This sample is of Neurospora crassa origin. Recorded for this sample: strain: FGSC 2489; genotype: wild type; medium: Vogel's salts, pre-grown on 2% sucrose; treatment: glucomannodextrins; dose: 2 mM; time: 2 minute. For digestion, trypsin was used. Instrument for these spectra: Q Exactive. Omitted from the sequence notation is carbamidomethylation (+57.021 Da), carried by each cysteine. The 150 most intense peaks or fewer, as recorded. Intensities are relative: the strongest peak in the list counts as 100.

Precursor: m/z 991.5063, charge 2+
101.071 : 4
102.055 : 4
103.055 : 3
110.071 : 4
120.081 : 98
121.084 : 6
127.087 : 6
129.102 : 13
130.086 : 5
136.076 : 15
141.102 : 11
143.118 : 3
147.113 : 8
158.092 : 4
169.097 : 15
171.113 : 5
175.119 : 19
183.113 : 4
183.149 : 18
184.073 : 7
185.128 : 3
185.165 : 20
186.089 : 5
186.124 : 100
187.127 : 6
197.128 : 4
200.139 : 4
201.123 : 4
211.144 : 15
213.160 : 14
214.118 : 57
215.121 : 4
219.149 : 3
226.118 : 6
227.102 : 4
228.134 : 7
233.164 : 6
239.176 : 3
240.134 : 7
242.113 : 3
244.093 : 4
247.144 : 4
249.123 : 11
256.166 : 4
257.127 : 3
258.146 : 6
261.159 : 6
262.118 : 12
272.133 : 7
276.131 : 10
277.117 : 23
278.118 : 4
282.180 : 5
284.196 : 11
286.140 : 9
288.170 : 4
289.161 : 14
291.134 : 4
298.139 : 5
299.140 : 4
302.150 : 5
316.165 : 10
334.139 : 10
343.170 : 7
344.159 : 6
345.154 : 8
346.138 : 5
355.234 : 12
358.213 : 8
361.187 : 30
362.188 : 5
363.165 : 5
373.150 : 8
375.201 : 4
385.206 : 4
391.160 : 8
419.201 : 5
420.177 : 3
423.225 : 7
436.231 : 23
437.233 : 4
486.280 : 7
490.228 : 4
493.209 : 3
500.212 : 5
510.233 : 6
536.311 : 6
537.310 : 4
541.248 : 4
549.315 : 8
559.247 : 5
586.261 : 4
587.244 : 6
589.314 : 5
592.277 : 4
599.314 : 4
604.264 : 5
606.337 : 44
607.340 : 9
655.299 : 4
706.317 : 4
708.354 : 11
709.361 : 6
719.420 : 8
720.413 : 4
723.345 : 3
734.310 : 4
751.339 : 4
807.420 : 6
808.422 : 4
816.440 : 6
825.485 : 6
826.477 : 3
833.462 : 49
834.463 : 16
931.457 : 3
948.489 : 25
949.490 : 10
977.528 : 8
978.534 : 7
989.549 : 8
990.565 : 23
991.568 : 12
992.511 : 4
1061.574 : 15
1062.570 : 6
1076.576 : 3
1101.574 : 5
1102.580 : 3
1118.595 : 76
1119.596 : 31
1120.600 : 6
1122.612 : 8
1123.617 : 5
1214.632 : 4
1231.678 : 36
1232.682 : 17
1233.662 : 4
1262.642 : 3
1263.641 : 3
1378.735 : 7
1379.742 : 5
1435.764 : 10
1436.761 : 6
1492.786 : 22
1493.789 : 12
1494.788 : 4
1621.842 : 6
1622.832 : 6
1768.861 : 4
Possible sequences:
#1 NVFEGGFLGLDNIGLFNR (confidence 99%)
PTMs: none | Molecular formula: C91H136N24O26 | Cleavages seen: 16 of 17 | From protein: Mannosyl-oligosaccharide glucosidase (NCU01768, Q7RU87) | Order taken from the database: N1-V2
Annotated peaks: {"102.055": "Imm-E", "120.081": "Imm-F", "121.084": "Imm-F iso1", "143.118": "int LG-CO", "158.092": "y1-NH3+", "171.113": "int LG", "175.119": "y1+", "186.124": "a2+", "187.127": "a2+ iso1", "200.139": "int NI-CO", "214.118": "b2+", "215.121": "b2+ iso1", "219.149": "int VF-CO", "228.134": "int NI", "233.164": "int FL-CO", "244.093": "int EGG", "247.144": "int VF", "249.123": "int FE-CO", "261.159": "int FL", "262.118": "int FN", "272.133": "y2-NH3+", "277.117": "int FE", "278.118": "int FE iso1", "284.196": "int LGL", "286.140": "int GLD", "289.161": "y2+", "334.139": "int FEG", "344.159": "b3-NH3+", "361.187": "b3+", "362.188": "b3+ iso1", "375.201": "int LFN", "391.160": "int FEGG", "419.201": "y3-NH3+", "436.231": "y3+", "437.233": "y3+ iso1", "490.228": "b4+", "549.315": "y4+", "586.261": "b6-H2O+", "587.244": "b6-NH3+", "589.314": "y5-NH3+", "604.264": "b6+", "606.337": "y5+", "607.340": "y5+ iso1", "719.420": "y6+", "723.345": "a7+", "734.310": "b7-NH3+", "751.339": "b7+", "816.440": "y7-NH3+", "833.462": "y7+", "834.463": "y7+ iso1", "931.457": "y8-NH3+", "948.489": "y8+", "949.490": "y8+ iso1", "1061.574": "y9+", "1062.570": "y9+ iso1", "1101.574": "y10-NH3+", "1102.580": "y10-NH3+ iso1", "1118.595": "y10+", "1119.596": "y10+ iso1", "1120.600": "y10+ iso2", "1231.678": "y11+", "1232.682": "y11+ iso1", "1378.735": "y12+", "1379.742": "y12+ iso1", "1435.764": "y13+", "1436.761": "y13+ iso1", "1492.786": "y14+", "1493.789": "y14+ iso1", "1494.788": "y14+ iso2", "1621.842": "y15+", "1622.832": "y15+ iso1"}